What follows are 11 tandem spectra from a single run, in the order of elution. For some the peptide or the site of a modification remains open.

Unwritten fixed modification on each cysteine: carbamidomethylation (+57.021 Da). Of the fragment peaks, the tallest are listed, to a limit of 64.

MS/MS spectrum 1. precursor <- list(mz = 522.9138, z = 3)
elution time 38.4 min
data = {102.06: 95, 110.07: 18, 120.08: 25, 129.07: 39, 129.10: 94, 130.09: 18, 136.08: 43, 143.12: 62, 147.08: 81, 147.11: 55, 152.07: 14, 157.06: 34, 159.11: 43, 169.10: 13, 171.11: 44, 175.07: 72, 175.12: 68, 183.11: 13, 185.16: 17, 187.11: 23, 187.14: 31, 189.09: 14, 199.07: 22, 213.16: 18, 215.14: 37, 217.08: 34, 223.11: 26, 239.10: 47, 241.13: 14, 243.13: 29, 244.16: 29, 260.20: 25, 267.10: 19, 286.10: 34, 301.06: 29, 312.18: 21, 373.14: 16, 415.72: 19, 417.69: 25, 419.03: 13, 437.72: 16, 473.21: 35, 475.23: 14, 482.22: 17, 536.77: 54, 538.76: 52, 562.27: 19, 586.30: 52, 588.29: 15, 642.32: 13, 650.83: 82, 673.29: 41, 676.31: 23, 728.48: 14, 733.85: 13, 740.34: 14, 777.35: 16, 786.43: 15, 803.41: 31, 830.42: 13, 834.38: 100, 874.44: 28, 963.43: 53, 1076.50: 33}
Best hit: SSESVLEGTNSYHR via the M+1 peak
Confidence in the match: very high, 99%
Not ruled out: none in contention
Fragment assignments: y7 = 834.38 | imm(E) = 102.06 | a2 = 147.08 | b2 = 175.07 | y1 = 175.12 | y8 = 963.43 | y9 2+ = 538.76 | imm(Y) = 136.08 | y8-H2O 2+ = 473.21 | b3-H2O = 286.10 | b2-H2O = 157.06 | y9 = 1076.50 | y7 2+ = 417.69 | y5 = 676.31 | y2 = 312.18 | y4 = 562.27 | imm(H) = 110.07 | y8 2+ = 482.22 | y6 = 777.35 | b4-H2O = 373.14 | y10 2+ = 588.29

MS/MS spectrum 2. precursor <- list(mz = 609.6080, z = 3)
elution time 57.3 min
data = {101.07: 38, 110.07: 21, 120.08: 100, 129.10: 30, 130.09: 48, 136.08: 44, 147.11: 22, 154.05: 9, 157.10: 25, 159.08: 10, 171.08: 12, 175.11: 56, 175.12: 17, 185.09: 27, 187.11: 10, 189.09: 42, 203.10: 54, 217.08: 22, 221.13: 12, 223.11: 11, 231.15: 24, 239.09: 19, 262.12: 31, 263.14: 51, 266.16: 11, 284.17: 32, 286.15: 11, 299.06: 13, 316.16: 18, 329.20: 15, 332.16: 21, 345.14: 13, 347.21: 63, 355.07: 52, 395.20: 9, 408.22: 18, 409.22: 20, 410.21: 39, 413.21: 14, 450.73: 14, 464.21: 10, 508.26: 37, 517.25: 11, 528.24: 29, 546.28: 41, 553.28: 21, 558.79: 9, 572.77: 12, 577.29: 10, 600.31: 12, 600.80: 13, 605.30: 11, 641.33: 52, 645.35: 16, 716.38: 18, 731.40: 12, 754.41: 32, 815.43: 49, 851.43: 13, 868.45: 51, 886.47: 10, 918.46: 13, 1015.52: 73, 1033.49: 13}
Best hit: SEQASYQDW[Oxidation]AVHSFR
Confidence in the match: high, 90%
Not ruled out: none in contention
Fragment assignments: imm(F) = 120.08 | imm(Y) = 136.08 | a2 = 189.09 | y4 = 546.28 | imm(Q) = 101.07 | b2 = 217.08 | imm(H) = 110.07 | y3 = 409.22 | y6 = 716.38 | y1 = 175.12 | y5 = 645.35 | y7-H2O 2+ = 450.73 | b3 = 345.14 | y8 = 1033.49 | y7 = 918.46 | y9-NH3 2+ = 572.77 | y8 2+ = 517.25 | int. AVHS = 395.20

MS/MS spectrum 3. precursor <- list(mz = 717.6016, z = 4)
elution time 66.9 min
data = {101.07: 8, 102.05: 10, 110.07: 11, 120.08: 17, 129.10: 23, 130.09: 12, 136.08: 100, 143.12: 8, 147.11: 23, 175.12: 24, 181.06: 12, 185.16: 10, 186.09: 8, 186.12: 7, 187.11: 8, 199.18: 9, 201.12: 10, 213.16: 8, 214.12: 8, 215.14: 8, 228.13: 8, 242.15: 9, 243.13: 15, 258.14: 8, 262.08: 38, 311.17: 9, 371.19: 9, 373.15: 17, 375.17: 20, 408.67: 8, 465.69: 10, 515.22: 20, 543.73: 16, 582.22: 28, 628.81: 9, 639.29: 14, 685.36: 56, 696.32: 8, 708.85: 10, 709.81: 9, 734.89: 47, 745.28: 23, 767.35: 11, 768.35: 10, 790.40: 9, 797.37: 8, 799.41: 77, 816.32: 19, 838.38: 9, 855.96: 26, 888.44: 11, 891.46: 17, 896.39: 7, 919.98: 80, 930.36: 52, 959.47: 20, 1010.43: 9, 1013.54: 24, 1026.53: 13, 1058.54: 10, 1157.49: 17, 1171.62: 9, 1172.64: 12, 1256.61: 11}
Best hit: HTN[Deamidated]NNYANVGAIEVINEPRPQTSAEK
Confidence in the match: very low, 35%
Not ruled out: HTNN[Deamidated]NYANVGAIEVINEPRPQTSAEK (very low, 35%); HTNNN[Deamidated]YANVGAIEVINEPRPQTSAEK (very low, 25%)
Too few site-determining ions to place the modification firmly.
Fragment assignments for the first candidate: imm(Y) = 136.08 | y17 2+ = 919.98 | y14 2+ = 799.41 | y12 2+ = 685.36 | b8 = 930.36 | y13 2+ = 734.89 | b5 = 582.22 | y15 2+ = 855.96 | y9 = 1013.54 | y1 = 147.11 | y1-H2O = 129.10 | b6 = 745.28 | b9 2+ = 515.22 | b7 = 816.32 | b6 2+ = 373.15 | y16 2+ = 891.46 | b11 = 1157.49 | b10 2+ = 543.73 | int. IE = 243.13 | y19 2+ = 1026.53 | y1-NH3 = 130.09 | imm(H) = 110.07 | y11 = 1256.61 | b8 2+ = 465.69 | imm(E) = 102.05 | int. VI-CO = 185.16 | int. GAIE = 371.19 | y14-H2O 2+ = 790.40 | y11 2+ = 628.81 | int. GAI = 242.15 | int. AN = 186.09 | imm(Q) = 101.07 | int. NV = 214.12 | b7 2+ = 408.67 | int. IN = 228.13 | y2-H2O = 258.14 | int. IE-CO = 215.14 | int. VI = 213.16 | b15-H2O 2+ = 797.37 | int. NV-CO = 186.12

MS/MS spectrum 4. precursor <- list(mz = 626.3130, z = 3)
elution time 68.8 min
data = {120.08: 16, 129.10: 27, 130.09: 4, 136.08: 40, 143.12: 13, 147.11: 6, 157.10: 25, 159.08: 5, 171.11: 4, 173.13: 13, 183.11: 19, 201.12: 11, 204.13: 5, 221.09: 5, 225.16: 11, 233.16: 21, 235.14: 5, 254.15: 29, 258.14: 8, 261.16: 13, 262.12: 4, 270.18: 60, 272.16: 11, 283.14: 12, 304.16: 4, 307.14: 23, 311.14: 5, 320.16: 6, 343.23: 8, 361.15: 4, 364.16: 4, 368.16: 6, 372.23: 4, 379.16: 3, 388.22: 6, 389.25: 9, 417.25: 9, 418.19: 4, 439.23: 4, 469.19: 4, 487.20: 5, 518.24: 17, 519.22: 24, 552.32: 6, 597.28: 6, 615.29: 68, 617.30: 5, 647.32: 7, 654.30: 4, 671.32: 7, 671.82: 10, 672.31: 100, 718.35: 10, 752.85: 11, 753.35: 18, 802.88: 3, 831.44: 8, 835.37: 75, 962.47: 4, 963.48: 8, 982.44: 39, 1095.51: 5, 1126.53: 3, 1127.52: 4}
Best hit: LSAVYGGTYMLAKPDCK via the M+3 peak
Confidence in the match: very high, 99%
Not ruled out: none in contention
Fragment assignments: imm(Y) = 136.08 | b3-H2O = 254.15 | y1-H2O = 129.10 | y4 = 519.22 | y2 = 307.14 | b2-H2O = 183.11 | a2 = 173.13 | b2 = 201.12 | b3 = 272.16 | y6 = 718.35 | int. SAV = 258.14 | y7 = 831.44 | y5 = 647.32 | y1 = 147.11 | int. VYG = 320.16 | y8 = 962.47 | y1-NH3 = 130.09 | int. YGGT = 379.16

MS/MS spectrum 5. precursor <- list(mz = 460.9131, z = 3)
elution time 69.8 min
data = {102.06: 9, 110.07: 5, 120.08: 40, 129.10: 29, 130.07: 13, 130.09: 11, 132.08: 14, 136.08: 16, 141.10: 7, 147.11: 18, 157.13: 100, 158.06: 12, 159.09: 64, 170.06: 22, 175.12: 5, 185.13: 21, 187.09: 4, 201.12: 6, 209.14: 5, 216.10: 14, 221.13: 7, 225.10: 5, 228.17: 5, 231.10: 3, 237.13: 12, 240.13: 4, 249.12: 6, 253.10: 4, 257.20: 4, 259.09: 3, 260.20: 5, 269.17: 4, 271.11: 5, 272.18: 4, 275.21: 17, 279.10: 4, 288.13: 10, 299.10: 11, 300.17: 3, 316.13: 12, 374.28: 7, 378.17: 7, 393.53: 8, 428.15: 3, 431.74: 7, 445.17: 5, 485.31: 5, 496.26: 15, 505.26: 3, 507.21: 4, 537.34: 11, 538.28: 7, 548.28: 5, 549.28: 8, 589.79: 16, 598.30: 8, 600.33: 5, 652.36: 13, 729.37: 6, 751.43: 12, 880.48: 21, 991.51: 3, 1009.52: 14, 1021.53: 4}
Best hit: ALWEEVDYVKK via the M+1 peak
Confidence in the match: very high, 99%
Not ruled out: none in contention
Fragment assignments: a2 = 157.13 | imm(W) = 159.09 | y1-H2O = 129.10 | y7 = 880.48 | b2 = 185.13 | y1 = 147.11 | y2 = 275.21 | imm(Y) = 136.08 | y9-NH3 2+ = 589.79 | y8-H2O 2+ = 496.26 | y8 = 1009.52 | y5 = 652.36 | int. WE = 316.13 | y6 = 751.43 | y1-NH3 = 130.09 | y4 = 537.34 | int. WE-CO = 288.13 | imm(E) = 102.06 | y9 2+ = 598.30 | y3 = 374.28 | y7-H2O 2+ = 431.74 | int. VDY = 378.17 | int. VK = 228.17 | int. WEE = 445.17 | y2-H2O = 257.20 | y4 2+ = 269.17 | int. DY = 279.10 | int. EVDY = 507.21 | int. LW-CO = 272.18 | int. EE-CO = 231.10 | int. LW = 300.17 | y8 2+ = 505.26 | y8-H2O = 991.51 | int. EE = 259.09

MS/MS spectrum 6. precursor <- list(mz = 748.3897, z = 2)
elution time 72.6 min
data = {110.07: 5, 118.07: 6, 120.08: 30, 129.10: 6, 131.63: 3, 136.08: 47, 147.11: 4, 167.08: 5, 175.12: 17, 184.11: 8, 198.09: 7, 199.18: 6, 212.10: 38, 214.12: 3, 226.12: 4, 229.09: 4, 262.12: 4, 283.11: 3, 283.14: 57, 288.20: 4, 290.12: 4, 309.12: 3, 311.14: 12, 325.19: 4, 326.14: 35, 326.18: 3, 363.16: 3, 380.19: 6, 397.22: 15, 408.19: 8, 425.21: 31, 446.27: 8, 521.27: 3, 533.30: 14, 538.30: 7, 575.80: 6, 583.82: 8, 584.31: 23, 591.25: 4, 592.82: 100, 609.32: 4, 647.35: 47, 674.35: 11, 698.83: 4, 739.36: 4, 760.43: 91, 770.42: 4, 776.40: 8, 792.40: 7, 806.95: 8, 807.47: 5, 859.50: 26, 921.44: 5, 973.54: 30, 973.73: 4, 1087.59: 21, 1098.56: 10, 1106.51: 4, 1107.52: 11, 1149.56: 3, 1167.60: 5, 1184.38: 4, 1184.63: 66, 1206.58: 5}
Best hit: FYPNNVINSGTLR via the M+1 peak
Confidence in the match: very high, 99%
Not ruled out: none in contention
Fragment assignments: y11 2+ = 592.82 | y7 = 760.43 | y11 = 1184.63 | a2 = 283.14 | y6 = 647.35 | imm(Y) = 136.08 | int. PN = 212.10 | int. PNN = 326.14 | int. PNNV = 425.21 | y9 = 973.54 | imm(F) = 120.08 | y8 = 859.50 | y11-NH3 2+ = 584.31 | y10 = 1087.59 | y1 = 175.12 | y5 = 533.30 | b2 = 311.14 | b10 isotope = 1107.52 | y12 2+ = 674.35 | b3 = 408.19 | int. PN-CO = 184.11 | y4 = 446.27 | y11-H2O 2+ = 583.82 | int. PNNVI = 538.30 | a3 = 380.19 | y11-NH3 = 1167.60 | y2 = 288.20 | int. NN = 229.09 | b10 = 1106.51 | int. NV = 214.12

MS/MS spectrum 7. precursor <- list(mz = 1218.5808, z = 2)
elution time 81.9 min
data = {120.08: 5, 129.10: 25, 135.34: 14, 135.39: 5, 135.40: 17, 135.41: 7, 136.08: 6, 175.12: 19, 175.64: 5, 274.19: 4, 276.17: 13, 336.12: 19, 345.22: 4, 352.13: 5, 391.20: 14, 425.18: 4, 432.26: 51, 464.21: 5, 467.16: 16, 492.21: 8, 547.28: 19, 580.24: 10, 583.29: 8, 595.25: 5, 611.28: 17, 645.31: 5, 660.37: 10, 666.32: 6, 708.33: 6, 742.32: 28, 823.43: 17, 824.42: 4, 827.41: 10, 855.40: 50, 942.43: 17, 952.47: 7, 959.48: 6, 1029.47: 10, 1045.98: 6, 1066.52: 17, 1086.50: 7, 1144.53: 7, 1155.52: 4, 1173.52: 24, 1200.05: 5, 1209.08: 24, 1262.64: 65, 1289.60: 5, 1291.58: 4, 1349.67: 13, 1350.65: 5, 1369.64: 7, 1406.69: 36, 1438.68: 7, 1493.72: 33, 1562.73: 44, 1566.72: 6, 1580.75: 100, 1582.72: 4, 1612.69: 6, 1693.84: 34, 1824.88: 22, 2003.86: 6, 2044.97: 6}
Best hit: FKDGYMISSGSPVNEYIDSAVR via the M+1 peak
Confidence in the match: very high, 99%
Not ruled out: none in contention
Fragment assignments: y15 = 1580.75 | y11 = 1262.64 | y4 = 432.26 | b7 = 855.40 | y15-H2O = 1562.73 | y13 = 1406.69 | y16 = 1693.84 | y14 = 1493.72 | b6 = 742.32 | b11 = 1173.52 | precursor-H2O 2+ = 1209.08 | y17 = 1824.88 | int. DGY = 336.12 | y1 = 175.12 | y5 = 547.28 | y9 = 1066.52 | b5 = 611.28 | b8 = 942.43 | y7 = 823.43 | int. DGYM = 467.16 | b3 = 391.20 | y12 = 1349.67 | b2 = 276.17 | b9 = 1029.47 | a7 = 827.41 | y6 = 660.37 | a5 = 583.29 | y8 = 952.47 | y21 2+ = 1144.53 | b10 = 1086.50 | b13 = 1369.64 | y19 = 2044.97 | imm(Y) = 136.08 | imm(F) = 120.08 | int. GYM = 352.13 | int. KDGY = 464.21 | y3 = 345.22 | y2 = 274.19 | b11-H2O = 1155.52

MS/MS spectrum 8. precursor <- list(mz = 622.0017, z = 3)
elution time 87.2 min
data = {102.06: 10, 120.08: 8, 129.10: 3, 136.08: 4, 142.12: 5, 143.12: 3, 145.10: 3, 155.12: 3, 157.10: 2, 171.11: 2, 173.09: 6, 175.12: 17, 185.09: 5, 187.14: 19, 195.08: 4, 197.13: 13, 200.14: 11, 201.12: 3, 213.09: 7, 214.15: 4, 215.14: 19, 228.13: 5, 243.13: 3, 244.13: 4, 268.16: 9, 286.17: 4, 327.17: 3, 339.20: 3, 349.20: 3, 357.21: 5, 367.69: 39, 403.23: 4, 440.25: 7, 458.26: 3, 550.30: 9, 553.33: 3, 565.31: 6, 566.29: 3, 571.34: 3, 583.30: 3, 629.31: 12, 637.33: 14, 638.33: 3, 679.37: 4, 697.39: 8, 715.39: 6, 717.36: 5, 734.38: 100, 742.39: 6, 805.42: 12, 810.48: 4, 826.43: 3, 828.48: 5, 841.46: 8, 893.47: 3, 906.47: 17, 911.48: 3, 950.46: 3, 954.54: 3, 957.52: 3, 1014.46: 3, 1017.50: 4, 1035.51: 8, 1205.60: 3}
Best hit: ITAATLSGLETAPSFLDR via the M+1 peak
Confidence in the match: very high, 99%
Not ruled out: none in contention
Fragment assignments: y6 = 734.38 | y6 2+ = 367.69 | a2 = 187.14 | b2 = 215.14 | y1 = 175.12 | y8 = 906.47 | y5 = 637.33 | b2-H2O = 197.13 | y7 = 805.42 | imm(E) = 102.06 | y4 = 550.30 | b3-H2O = 268.16 | imm(F) = 120.08 | y9 = 1035.51 | b8-H2O = 697.39 | b5-H2O = 440.25 | b8 = 715.39 | int. TA = 173.09 | b9 = 828.48 | int. PS = 185.09 | b4 = 357.21 | y6-NH3 = 717.36 | int. TAA = 244.13 | y3 = 403.23 | b3 = 286.17 | y9-H2O = 1017.50 | b9-H2O = 810.48 | y10-NH3 2+ = 566.29 | int. GL-CO = 143.12 | b6 = 571.34 | int. LS = 201.12 | b5 = 458.26 | int. TA-CO = 145.10 | b6-H2O = 553.33 | b10 = 957.52 | int. LE = 243.13 | y11 = 1205.60 | b4-H2O = 339.20 | int. GL = 171.11 | int. PS-CO = 157.10

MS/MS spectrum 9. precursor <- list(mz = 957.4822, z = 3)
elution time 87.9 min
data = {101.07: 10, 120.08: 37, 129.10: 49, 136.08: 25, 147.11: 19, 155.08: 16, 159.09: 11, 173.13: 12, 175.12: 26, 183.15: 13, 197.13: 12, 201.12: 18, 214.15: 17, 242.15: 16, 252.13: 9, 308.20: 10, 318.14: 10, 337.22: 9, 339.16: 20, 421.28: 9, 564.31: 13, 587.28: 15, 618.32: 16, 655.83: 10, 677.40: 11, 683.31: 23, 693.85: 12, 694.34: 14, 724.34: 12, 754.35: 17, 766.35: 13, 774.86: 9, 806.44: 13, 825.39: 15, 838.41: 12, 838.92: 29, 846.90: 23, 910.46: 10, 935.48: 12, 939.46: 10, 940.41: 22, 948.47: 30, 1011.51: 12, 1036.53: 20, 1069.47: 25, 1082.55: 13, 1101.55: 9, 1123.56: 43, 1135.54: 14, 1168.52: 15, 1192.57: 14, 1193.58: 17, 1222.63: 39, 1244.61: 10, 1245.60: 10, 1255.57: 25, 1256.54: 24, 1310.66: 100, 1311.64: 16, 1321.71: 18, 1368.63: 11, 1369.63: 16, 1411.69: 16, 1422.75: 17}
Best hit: KFGDAVGQNSSENLTVVSTEEIFLER via the M+1 peak
Confidence in the match: high, 90%
Not ruled out: none in contention
Fragment assignments: y9 = 1123.56 | y10 = 1222.63 | imm(F) = 120.08 | y1 = 175.12 | y8 = 1036.53 | y11 = 1321.71 | y12 = 1422.75 | b6 = 618.32 | y4 = 564.31 | b15-NH3 2+ = 766.35 | y6 = 806.44 | y7 = 935.48 | b14 2+ = 724.34 | y5 = 677.40 | imm(Q) = 101.07 | b15 2+ = 774.86

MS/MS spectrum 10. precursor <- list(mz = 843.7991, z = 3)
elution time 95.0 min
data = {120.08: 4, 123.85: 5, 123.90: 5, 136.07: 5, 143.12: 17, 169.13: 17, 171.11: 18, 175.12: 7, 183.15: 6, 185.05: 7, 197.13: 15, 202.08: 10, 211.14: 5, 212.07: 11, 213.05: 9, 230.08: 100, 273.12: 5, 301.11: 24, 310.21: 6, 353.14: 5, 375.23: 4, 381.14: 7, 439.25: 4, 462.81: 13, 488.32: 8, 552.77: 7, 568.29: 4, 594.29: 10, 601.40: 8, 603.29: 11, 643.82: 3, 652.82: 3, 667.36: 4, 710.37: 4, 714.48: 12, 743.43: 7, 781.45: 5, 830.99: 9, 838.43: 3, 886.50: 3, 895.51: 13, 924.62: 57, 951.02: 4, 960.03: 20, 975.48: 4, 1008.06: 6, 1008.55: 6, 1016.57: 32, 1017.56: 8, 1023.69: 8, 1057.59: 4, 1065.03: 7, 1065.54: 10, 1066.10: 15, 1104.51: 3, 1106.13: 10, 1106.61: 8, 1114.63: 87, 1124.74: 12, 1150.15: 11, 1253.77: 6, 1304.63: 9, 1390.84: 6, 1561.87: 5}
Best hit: DNAPVLEEVGNHETVPILLIVTR via the M+1 peak
Confidence in the match: very high, 99%
Not ruled out: none in contention
Fragment assignments: b2 = 230.08 | y20 2+ = 1114.63 | y8 = 924.62 | y18 2+ = 1016.57 | b3 = 301.11 | y17 2+ = 960.03 | int. PV-CO = 169.13 | y19 2+ = 1066.10 | int. PV = 197.13 | y8 2+ = 462.81 | y16 2+ = 895.51 | y6 = 714.48 | y10 = 1124.74 | b2-H2O = 212.07 | y21 2+ = 1150.15 | y20-NH3 2+ = 1106.13 | a2 = 202.08 | b2-NH3 = 213.05 | y15 2+ = 830.99 | y4 = 488.32 | y5 = 601.40 | y9 = 1023.69 | b4-NH3 = 381.14 | y20 3+ = 743.43 | y1 = 175.12 | y18-NH3 2+ = 1008.06 | int. PI-CO = 183.15 | y12 = 1390.84 | y11 = 1253.77 | int. PVL = 310.21 | int. PI = 211.14 | y14 2+ = 781.45 | a3 = 273.12 | y3 = 375.23 | int. PVLEEV = 667.36 | y17-H2O 2+ = 951.02 | int. PVLEE = 568.29 | int. PVLE = 439.25 | y19-NH3 2+ = 1057.59 | y16-H2O 2+ = 886.50

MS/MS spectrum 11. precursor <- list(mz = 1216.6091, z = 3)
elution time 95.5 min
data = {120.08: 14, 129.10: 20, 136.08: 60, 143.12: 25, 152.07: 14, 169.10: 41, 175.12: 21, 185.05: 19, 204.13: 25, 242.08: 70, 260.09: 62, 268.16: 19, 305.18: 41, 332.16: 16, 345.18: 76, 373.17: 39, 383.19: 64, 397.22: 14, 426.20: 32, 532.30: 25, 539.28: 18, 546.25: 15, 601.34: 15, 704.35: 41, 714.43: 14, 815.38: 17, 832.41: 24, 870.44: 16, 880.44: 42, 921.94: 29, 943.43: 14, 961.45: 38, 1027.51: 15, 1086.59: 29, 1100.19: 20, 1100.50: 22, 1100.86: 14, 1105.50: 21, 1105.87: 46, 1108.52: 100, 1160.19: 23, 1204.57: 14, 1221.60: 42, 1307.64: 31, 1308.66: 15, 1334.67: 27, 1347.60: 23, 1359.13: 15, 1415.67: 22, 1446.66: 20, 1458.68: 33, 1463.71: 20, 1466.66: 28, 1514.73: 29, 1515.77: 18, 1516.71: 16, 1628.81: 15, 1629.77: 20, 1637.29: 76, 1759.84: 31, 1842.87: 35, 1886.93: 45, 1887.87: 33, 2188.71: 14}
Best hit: DSGIPYAIIRPCALTEEPAGAELIFEQGDNITGK via the M+2 peak
Confidence in the match: high, 90%
Not ruled out: none in contention
Fragment assignments: y10 = 1108.52 | y30 2+ = 1637.29 | a4 = 345.18 | b3-H2O = 242.08 | b3 = 260.09 | imm(Y) = 136.08 | b17 = 1886.93 | y11 = 1221.60 | y17 2+ = 880.44 | y3 = 305.18 | y7 = 704.35 | int. PA = 169.10 | b4 = 373.17 | y9 = 961.45 | int. PAGAE = 426.20 | y17 = 1759.84 | b10 = 1086.59 | y12 = 1334.67 | y2 = 204.13 | y5 = 532.30 | y8 = 832.41 | y13 = 1463.71 | y1-H2O = 129.10 | int. GIP = 268.16 | b2-H2O = 185.05 | y8-NH3 = 815.38 | b16-H2O 2+ = 870.44 | int. PYA = 332.16 | y10-NH3 2+ = 546.25 | y30-NH3 2+ = 1628.81 | y11-NH3 = 1204.57 | y9-H2O = 943.43 | imm(F) = 120.08

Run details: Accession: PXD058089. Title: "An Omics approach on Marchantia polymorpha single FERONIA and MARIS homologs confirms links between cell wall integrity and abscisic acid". Source species: Marchantia polymorpha. Recorded for this sample: run type: fraction series; material: thallus with rhizoids; pooled conditions: Tak-1, Tak-2, Mpfer-1, Mpmri-1; extract: strong cation exchange fractionation; fraction: SCX fraction 8. Enzyme: trypsin. Which instrument and fragmentation? Q Exactive Plus and HCD.